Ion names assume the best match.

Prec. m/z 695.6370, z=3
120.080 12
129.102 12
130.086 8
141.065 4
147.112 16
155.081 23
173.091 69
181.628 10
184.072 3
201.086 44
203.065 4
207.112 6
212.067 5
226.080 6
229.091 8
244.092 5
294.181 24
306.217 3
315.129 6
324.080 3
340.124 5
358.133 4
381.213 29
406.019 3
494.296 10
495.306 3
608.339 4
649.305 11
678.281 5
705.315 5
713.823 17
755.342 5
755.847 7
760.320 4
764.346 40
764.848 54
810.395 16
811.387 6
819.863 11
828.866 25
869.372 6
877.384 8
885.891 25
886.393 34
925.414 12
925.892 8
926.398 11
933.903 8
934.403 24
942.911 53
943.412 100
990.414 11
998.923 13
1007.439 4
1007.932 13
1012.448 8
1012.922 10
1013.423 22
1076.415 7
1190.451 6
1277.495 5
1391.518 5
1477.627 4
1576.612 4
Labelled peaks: 120.080 is F immonium, 129.102 is y(1)-H2O, 130.086 is y(1)-NH3, 147.112 is y(1), 173.091 is a(2), 201.086 is b(2), 203.065 is internal-SD, 226.080 is internal-EN-H2O, 229.091 is internal-NN, 244.092 is internal-EN, 294.181 is y(2), 315.129 is b(3), 340.124 is internal-ENN-H2O, 358.133 is internal-ENN, 381.213 is y(3), 494.296 is y(4), 608.339 is y(5), 649.305 is y(11) 2+, 705.315 is y(12)-NH3 2+, 713.823 is y(12) 2+, 755.342 is y(13)-H2O 2+, 755.847 is y(13)-H2O 2+ M+1, 764.346 is y(13) 2+, 764.848 is y(13) 2+ M+1, 810.395 is y(7), 819.863 is y(14)-H2O 2+, 828.866 is y(14) 2+, 877.384 is y(15)-NH3 2+, 885.891 is y(15) 2+, 886.393 is y(15) 2+ M+1, 925.414 is y(8), 926.398 is b(8)-H2O, 933.903 is y(16)-H2O 2+, 934.403 is y(16)-NH3 2+, 942.911 is y(16) 2+, 943.412 is y(16) 2+ M+1, 998.923 is y(17)-NH3 2+, 1007.439 is y(17) 2+, 1012.448 is y(9)
Match: AENNETERESDDSNLSFK - secure
PTMs: none; Molecular formula: C83H129N25O38; Theoretical neutral mass: 2083.8930 Da; Explained intensity: 81%; Cleavages seen: 15 of 17; Protein match: NAD(P)H-quinone oxidoreductase subunit S, chloroplastic (ndhS, Q9T0A4); Measured neutral mass: 2083.889 Da; Residues the ladder does not order: R8-E9, D12-S13

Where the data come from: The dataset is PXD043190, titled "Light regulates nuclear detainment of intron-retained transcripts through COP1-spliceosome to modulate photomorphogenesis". Derived from Arabidopsis thaliana. The sample: genotype: DCS3 overexpression (HA tag); treatment: immunoprecipitation bait DCS3 (HA tag). Proteolysis was carried out with trypsin. Acquired on Orbitrap Fusion with HCD.